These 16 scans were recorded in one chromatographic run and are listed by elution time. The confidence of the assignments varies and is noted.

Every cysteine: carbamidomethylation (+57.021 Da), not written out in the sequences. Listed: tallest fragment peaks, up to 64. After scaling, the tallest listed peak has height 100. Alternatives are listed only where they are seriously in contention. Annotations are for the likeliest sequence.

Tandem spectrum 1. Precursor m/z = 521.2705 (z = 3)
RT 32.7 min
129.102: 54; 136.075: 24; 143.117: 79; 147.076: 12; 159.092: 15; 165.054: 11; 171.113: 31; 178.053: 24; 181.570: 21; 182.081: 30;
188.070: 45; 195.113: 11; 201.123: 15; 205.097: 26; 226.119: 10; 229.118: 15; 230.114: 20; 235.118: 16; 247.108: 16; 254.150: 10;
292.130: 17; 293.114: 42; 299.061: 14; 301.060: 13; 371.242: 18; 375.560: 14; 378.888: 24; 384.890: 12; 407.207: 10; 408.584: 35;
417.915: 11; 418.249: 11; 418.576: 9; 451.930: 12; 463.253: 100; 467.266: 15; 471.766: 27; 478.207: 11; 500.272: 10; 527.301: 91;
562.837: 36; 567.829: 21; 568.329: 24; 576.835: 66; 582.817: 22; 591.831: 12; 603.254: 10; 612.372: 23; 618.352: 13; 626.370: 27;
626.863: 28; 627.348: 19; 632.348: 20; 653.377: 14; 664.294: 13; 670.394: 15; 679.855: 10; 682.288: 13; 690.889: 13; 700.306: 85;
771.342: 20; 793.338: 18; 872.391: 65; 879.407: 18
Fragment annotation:
y1 +W: 205.097
y2 +S: 292.130
y5 +DKE: 664.294
y6 +E: 793.338
b7: 670.394
b7-NH3: 653.377
W immonium: 159.092
Candidate: KGRGITGVEDKESW (fairly high, 90%)
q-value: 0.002

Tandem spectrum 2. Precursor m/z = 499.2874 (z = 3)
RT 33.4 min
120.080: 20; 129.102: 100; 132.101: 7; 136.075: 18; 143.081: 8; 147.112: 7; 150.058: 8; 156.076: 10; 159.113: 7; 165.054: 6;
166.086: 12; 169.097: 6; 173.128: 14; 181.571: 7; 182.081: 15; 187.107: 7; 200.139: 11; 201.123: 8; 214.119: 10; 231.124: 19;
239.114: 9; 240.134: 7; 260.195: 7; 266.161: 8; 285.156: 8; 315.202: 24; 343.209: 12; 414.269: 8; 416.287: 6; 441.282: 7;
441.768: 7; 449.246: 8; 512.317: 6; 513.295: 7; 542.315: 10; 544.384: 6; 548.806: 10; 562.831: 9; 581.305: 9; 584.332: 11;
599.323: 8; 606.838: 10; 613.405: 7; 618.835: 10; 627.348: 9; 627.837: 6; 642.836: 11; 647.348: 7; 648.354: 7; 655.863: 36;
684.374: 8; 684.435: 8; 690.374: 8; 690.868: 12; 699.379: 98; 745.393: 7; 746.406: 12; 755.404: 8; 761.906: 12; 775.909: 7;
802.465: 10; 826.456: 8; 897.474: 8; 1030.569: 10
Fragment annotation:
y1 +L: 132.101
y2 +K: 260.195
y4 +GV: 416.287
y5 +K: 544.384
y7 +EE: 802.465
y9 +DI: 1030.569
y12++ +HTV: 684.374
b2 +KH: 266.161
b5 +TVD: 581.305
b11++: 618.835
y11-H2O++: 606.838
b4-NH3: 449.246
Candidate: KHTVDIEEKGVKL (fairly high, 90%)
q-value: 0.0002

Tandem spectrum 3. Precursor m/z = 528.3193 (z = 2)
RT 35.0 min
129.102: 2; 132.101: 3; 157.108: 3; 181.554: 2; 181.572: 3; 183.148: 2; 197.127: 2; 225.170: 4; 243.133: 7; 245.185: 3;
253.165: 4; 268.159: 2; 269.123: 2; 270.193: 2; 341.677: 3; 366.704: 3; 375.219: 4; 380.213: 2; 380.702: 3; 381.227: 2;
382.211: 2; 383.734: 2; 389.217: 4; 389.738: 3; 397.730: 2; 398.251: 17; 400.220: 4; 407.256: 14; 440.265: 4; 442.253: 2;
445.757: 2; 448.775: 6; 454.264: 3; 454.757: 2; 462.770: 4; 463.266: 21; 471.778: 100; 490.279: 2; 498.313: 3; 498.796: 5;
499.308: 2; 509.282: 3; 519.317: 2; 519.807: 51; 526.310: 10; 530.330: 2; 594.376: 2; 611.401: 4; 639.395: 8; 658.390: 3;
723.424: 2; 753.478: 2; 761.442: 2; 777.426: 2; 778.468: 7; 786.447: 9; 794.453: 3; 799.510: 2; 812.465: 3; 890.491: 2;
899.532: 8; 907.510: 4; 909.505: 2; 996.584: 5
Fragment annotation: none
Candidate: unknown

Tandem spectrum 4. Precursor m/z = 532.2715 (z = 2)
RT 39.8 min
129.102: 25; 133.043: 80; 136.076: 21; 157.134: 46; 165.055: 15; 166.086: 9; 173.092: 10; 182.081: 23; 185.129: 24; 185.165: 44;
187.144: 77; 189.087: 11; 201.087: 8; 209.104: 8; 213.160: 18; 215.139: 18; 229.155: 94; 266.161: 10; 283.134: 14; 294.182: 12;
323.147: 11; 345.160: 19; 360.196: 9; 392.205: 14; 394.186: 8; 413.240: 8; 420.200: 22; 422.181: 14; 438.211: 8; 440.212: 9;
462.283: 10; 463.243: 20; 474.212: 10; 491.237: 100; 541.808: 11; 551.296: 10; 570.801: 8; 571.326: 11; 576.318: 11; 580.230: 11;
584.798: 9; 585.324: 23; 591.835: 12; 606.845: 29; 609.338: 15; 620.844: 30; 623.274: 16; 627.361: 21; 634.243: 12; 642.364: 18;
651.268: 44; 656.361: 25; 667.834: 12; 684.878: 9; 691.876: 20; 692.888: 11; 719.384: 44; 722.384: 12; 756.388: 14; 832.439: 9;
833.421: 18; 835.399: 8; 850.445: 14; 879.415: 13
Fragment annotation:
y2 +PL: 229.155
y5 +NHA: 551.296
y7 +PA: 719.384
y7++: 360.196
y8 +C: 879.415
y8++: 440.212
b2 +AL: 185.129
b3 +C: 345.160
a2: 157.134
int ANH: 323.147
int ANHA: 394.186
int PANH: 420.200
int PANHA: 491.237
C(cam) immonium: 133.043
Candidate: ALCPANHAPL (fairly high, 90%)
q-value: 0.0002

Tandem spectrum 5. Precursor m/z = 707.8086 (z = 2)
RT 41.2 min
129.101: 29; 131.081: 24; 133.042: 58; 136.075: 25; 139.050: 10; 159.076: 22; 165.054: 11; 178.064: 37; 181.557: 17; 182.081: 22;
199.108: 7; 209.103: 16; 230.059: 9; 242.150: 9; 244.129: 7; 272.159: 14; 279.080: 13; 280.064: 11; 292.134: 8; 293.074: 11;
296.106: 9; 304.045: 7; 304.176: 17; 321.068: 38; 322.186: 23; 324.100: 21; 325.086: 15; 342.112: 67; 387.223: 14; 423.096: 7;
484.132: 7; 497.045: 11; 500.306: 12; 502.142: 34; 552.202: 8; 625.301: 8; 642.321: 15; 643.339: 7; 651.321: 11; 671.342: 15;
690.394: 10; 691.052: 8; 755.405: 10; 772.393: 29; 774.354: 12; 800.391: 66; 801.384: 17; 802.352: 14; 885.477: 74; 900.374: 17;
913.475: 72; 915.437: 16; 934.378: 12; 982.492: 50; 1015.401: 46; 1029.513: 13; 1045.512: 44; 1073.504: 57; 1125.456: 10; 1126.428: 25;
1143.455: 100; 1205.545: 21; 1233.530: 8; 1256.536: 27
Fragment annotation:
y1 +Y: 182.081
y2 +C: 342.112
y3 +C: 502.142
y6 +REI: 900.374
y7 +D: 1015.401
y8 +Q: 1143.455
y9 +I: 1256.536
b2 +SA: 159.076
b3 +I: 272.159
b6 +QDR: 671.342
b7 +E: 800.391
b8 +I: 913.475
b9 +C: 1073.504
b10 +C: 1233.530
y2-H2O: 324.100
y3-H2O: 484.132
y8-H2O: 1125.456
y8-NH3: 1126.428
a2: 131.081
a7: 772.393
a8: 885.477
a9: 1045.512
a10: 1205.545
int IQ: 242.150
int CC-CO: 293.074
int CC: 321.068
C(cam) immonium: 133.042
Y immonium: 136.075
Candidate: SAIQDREICCY (high, 99%)
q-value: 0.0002

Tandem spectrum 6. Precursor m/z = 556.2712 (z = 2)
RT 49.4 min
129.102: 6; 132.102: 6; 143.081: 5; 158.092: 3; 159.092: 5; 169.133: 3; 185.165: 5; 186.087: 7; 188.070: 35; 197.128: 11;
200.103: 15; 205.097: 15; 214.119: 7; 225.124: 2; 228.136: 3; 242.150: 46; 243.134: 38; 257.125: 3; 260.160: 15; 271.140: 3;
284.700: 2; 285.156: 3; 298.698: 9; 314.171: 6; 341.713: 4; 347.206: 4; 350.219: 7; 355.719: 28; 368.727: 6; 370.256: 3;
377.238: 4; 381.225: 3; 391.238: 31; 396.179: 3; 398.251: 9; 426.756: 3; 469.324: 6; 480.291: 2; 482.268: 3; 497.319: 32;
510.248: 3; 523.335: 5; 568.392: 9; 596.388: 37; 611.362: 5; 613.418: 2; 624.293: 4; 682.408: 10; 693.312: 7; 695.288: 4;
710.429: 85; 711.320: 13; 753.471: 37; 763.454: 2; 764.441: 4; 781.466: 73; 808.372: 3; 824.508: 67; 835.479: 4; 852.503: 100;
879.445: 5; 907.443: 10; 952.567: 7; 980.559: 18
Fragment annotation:
y1 +W: 205.097
b3 +VIH: 350.219
b4 +C: 510.248
b5 +N: 624.293
b6 +S: 711.320
b7 +P: 808.372
b8 +V: 907.443
b6-H2O: 693.312
b7-NH3++: 396.179
a2: 185.165
a8: 879.445
W immonium: 159.092
Candidate: VIHCNSPVW (fairly high, 90%)
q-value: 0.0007

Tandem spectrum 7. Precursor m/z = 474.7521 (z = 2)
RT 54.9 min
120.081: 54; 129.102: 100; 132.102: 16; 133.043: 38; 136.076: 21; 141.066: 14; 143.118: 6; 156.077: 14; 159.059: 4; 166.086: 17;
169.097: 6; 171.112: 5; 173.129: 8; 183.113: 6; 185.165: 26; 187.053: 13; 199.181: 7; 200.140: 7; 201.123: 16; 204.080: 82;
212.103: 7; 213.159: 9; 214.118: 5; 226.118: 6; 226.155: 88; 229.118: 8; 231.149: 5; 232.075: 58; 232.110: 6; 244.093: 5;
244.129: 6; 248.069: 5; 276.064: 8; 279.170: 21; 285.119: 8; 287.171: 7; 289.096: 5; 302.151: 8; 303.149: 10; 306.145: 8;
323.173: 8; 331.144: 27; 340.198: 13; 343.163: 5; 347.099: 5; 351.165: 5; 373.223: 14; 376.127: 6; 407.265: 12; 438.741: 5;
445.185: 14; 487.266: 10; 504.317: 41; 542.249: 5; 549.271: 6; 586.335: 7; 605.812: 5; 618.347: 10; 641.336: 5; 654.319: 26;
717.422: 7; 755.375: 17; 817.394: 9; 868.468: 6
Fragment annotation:
y1 +L: 132.102
y2 +F: 279.170
y3 +K: 407.265
y4 +P: 504.317
y6 +VN: 717.422
b2 +CA: 232.075
b3 +V: 331.144
b4 +N: 445.185
b7 +PKF: 817.394
a1: 133.043
a2: 204.080
a3: 303.149
int NPK: 340.198
int PKF: 373.223
int NPKF: 487.266
F immonium: 120.081
Candidate: CAVNPKFL (high, 99%)
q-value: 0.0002

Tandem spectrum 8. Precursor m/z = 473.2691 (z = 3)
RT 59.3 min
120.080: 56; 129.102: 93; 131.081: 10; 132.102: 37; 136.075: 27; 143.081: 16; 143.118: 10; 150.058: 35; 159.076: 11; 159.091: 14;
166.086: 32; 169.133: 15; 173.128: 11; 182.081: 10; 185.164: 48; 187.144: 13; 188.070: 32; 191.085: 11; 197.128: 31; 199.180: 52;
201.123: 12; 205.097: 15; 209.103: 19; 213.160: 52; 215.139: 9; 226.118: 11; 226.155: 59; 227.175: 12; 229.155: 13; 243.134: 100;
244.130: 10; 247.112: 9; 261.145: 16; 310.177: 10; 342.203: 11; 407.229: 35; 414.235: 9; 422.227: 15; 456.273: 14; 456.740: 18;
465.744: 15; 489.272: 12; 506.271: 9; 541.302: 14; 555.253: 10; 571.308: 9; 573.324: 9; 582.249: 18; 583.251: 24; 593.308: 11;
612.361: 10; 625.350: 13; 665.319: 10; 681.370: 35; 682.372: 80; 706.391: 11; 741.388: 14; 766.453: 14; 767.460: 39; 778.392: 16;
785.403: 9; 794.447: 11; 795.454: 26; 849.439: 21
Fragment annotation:
y1 +Y: 182.081
y2 +K: 310.177
y3 +P: 407.229
y5 +EE: 665.319
y6 +L: 778.392
y7 +A: 849.439
y8++ +K: 489.272
b2 +LI: 227.175
a2: 199.180
Y immonium: 136.075
Candidate: LIVDKALEEPKY (fairly high, 90%)
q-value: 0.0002

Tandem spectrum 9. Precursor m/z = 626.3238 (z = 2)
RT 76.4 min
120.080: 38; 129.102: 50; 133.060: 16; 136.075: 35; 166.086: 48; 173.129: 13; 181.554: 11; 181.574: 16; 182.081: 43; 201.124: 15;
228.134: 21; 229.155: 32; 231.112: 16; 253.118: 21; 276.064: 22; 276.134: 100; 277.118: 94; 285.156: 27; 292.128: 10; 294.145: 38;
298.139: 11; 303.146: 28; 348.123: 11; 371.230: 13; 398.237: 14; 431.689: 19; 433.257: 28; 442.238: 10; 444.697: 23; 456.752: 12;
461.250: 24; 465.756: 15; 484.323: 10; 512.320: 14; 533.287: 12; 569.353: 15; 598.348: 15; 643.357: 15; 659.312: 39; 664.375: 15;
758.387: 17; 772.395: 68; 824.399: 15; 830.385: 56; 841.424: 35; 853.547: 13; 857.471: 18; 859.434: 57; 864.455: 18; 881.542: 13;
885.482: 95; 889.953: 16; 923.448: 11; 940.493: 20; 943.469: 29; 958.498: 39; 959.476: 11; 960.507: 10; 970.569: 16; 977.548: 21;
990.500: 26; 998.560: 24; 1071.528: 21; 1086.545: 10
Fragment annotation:
y1 +F: 166.086
y2 +Q: 294.145
b5: 512.320
b6 +M: 643.357
b7 +D: 758.387
b8 +T: 859.434
b9 +V: 958.498
y2-H2O: 276.134
y2-NH3: 277.118
b8-H2O: 841.424
b9-H2O: 940.493
a5: 484.323
int NGI: 285.156
int MDT: 348.123
F immonium: 120.080
Candidate: VKNGIMDTVQF (high, 99%)
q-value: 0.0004

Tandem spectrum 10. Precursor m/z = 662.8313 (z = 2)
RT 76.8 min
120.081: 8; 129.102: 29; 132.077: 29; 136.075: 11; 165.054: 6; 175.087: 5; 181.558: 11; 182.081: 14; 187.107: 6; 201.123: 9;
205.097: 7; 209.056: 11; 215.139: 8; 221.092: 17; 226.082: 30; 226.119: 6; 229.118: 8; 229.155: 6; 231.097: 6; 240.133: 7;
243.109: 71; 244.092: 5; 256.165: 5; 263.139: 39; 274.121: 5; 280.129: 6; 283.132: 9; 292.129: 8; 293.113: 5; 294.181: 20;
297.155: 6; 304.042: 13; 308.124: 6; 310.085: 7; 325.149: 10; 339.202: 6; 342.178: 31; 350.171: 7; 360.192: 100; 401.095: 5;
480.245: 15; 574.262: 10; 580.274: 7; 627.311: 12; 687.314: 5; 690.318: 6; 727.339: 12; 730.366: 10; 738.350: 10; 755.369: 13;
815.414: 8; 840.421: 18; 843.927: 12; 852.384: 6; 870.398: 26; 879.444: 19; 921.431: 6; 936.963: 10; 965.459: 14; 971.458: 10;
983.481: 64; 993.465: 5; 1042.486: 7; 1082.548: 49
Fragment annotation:
y2 +KF: 294.181
y4 +GE: 480.245
y5 +F: 627.311
y6 +Q: 755.369
y7 +D: 870.398
y8 +L: 983.481
y9 +V: 1082.548
b2 +NQ: 243.109
b3 +V: 342.178
y6-NH3: 738.350
y7-H2O: 852.384
b2-NH3: 226.082
b3-NH3: 325.149
F immonium: 120.081
Candidate: NQVLDQFGEKF (high, 99%)
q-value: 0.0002

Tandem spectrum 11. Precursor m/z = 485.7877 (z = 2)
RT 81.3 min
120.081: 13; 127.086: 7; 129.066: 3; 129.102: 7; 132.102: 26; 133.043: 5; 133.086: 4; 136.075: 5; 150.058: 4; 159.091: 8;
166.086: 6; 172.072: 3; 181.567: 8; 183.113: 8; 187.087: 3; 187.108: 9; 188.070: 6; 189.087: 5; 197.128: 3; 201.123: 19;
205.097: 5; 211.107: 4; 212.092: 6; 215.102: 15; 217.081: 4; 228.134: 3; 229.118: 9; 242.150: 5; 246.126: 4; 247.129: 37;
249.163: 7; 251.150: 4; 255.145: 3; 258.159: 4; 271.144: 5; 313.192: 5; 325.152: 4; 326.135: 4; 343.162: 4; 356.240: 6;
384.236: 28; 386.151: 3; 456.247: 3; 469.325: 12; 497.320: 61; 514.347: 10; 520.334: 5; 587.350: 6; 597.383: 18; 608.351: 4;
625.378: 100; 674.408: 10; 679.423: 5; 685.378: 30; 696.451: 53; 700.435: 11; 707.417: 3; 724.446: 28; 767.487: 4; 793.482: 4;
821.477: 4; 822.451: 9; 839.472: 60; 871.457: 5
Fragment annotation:
y1 +L: 132.102
y2 +D: 247.129
b3 +RNL: 384.236
b4 +L: 497.320
b4++: 249.163
b5 +Q: 625.378
b5++: 313.192
b6 +V: 724.446
b7 +D: 839.472
y2-H2O: 229.118
y4-H2O: 456.247
b5-NH3: 608.351
b6-NH3: 707.417
b7-NH3: 822.451
a3: 356.240
a4: 469.325
a5: 597.383
a6: 696.451
int VD-CO: 187.108
int VD: 215.102
int NL: 228.134
int LQ: 242.150
int QVD: 343.162
Candidate: RNLLQVDL (high, 99%)
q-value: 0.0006

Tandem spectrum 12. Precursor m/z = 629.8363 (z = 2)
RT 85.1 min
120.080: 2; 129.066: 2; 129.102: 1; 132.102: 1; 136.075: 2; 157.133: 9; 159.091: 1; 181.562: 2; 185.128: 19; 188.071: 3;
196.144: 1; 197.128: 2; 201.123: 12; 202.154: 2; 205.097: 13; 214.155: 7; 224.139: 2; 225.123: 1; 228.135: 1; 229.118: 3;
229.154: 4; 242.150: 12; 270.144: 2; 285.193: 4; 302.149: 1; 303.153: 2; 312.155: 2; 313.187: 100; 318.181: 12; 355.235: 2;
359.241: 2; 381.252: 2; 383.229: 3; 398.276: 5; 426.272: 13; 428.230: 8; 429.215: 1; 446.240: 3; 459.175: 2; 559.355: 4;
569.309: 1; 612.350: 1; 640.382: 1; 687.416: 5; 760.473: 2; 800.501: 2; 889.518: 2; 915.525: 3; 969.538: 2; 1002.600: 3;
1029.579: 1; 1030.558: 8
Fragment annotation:
y1 +L: 132.102
y3 +RA: 359.241
y5 +SI: 559.355
y6 +Q: 687.416
y7 +L: 800.501
y8 +D: 915.525
y9 +D: 1030.558
b2 +DI: 229.118
b4 +DD: 459.175
y2-H2O: 185.128
a2: 201.123
Candidate: DIDDLQSIRAL (fairly high, 90%)
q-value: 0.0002

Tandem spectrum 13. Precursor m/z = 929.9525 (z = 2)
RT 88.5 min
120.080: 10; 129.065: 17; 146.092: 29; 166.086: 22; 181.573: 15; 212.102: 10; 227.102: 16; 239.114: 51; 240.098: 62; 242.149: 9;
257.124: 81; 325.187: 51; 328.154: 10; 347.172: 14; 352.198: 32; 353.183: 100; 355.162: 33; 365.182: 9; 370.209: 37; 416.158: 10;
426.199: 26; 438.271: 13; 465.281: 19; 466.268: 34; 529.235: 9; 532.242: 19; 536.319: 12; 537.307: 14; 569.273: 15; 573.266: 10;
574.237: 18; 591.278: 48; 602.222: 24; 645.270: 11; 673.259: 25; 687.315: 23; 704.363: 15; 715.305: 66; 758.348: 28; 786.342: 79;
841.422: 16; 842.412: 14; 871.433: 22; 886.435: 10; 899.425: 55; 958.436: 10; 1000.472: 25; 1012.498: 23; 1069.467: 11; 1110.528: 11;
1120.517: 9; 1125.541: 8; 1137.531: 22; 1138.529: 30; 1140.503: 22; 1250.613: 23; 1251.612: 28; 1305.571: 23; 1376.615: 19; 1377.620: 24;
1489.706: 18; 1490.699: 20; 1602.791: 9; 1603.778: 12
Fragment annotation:
y1 +F: 166.086
y3 +QA: 365.182
y5 +PE: 591.278
y6 +L: 704.363
y7 +H: 841.422
y11: 1305.571
y12 +A: 1376.615
y13 +L: 1489.706
y14 +I: 1602.791
b2 +QQ: 257.124
b3 +I: 370.209
y3-H2O: 347.172
y5-H2O: 573.266
b2-H2O: 239.114
b2-NH3: 240.098
b3-H2O: 352.198
b3-NH3: 353.183
b4-H2O: 465.281
b4-NH3: 466.268
b5-H2O: 536.319
b5-NH3: 537.307
b8-NH3: 886.435
b9-H2O: 1000.472
b10-H2O: 1137.531
b10-NH3: 1138.529
b10-H2O++: 569.273
b11-H2O: 1250.613
b11-NH3: 1251.612
int AG: 129.065
int PE: 227.102
int QI: 242.149
int PEQ: 355.162
int YDH: 416.158
int PEQA: 426.199
F immonium: 120.080
y12 isotope: 1377.620
y13 isotope: 1490.699
Candidate: QQILAGEYDHLPEQAF (high, 99%)
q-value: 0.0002

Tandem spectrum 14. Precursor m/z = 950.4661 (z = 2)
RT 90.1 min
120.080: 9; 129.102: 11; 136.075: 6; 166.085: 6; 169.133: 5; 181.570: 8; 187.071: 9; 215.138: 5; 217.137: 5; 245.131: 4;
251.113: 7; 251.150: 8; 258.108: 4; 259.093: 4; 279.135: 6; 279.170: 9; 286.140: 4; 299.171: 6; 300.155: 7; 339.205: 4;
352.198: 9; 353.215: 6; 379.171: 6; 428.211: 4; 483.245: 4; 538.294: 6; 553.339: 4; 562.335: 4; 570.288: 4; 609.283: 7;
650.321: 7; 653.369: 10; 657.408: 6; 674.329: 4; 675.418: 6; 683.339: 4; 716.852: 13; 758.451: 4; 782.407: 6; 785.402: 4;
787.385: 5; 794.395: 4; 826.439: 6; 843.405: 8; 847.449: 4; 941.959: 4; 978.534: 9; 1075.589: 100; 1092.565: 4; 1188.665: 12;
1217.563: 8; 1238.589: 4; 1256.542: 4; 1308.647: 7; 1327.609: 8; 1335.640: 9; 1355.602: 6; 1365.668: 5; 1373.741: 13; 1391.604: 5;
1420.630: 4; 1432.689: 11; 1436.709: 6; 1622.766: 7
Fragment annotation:
y1 +F: 166.085
y4 +KEF: 570.288
b2 +(+42.01)-AH: 251.113
b3 +Q: 379.171
b6 +TGI: 650.321
b7 +H: 787.385
b11: 1217.563
b11++: 609.283
b14++ +LKE: 794.395
precursor-NH3++: 941.959
F immonium: 120.080
Candidate: (+42.01)-AHQTGIHATEELKEFF (fairly high, 90%)
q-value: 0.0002

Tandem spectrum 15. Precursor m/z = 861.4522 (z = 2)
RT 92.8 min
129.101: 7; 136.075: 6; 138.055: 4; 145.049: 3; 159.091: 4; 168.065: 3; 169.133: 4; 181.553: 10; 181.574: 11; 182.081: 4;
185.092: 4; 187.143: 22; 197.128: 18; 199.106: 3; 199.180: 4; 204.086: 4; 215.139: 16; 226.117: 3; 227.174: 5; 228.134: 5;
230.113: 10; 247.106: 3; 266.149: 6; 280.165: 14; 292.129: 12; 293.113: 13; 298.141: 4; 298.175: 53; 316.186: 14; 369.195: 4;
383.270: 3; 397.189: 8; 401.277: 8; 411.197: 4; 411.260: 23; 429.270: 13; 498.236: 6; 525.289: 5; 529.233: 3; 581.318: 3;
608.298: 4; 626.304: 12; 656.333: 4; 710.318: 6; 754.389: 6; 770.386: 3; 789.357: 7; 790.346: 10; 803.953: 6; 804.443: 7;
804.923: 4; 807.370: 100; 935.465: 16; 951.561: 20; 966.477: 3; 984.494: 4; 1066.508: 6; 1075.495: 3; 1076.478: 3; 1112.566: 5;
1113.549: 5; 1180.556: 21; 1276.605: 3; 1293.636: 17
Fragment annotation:
y1 +Y: 182.081
y6: 710.318
y7 +P: 807.370
y8 +K: 935.465
y9 +M: 1066.508
y10 +N: 1180.556
y11 +I: 1293.636
y13++ +TI: 754.389
b2 +IT: 215.139
b3 +T: 316.186
b4 +I: 429.270
y2-H2O: 292.129
y2-NH3: 293.113
y7-H2O: 789.357
y7-NH3: 790.346
y11-NH3: 1276.605
b2-H2O: 197.128
b3-H2O: 298.175
b4-H2O: 411.260
a2: 187.143
a4: 401.277
int II-CO: 199.180
int II: 227.174
int IN: 228.134
int TQ: 230.113
int PPA: 266.149
int PPAM: 397.189
int PPAMT: 498.236
Y immonium: 136.075
Candidate: ITTIINMKPPAMTQY (high, 99%)
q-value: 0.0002

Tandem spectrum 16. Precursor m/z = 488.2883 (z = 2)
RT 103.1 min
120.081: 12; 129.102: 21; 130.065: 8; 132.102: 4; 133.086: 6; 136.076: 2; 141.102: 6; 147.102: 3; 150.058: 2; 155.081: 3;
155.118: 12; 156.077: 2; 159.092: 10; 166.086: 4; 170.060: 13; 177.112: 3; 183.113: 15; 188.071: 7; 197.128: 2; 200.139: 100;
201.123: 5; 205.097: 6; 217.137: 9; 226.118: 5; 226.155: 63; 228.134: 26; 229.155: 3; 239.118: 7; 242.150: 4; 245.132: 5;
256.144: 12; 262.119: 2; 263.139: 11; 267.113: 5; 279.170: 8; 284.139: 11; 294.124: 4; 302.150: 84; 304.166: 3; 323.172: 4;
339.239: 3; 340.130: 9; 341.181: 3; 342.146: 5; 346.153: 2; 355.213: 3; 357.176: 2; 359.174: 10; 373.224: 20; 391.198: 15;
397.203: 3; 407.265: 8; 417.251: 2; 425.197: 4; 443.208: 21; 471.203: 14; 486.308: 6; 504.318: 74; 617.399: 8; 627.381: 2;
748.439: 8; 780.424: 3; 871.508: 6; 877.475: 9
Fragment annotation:
y1 +L: 132.102
y2 +F: 279.170
y3 +K: 407.265
y4 +P: 504.318
y5 +I: 617.399
y6 +M: 748.439
b2 +NI: 228.134
b3 +M: 359.174
y4-H2O: 486.308
b3-NH3: 342.146
a2: 200.139
int IPK: 339.239
int PKF: 373.224
F immonium: 120.081
Candidate: NIMIPKFL (high, 99%)
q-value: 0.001

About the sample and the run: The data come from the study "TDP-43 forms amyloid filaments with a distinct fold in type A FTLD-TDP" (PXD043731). Species sampled: Homo sapiens. The peptides come from proteins digested with chymotrypsin. Precursors were fragmented using HCD; instrument: Orbitrap Eclipse.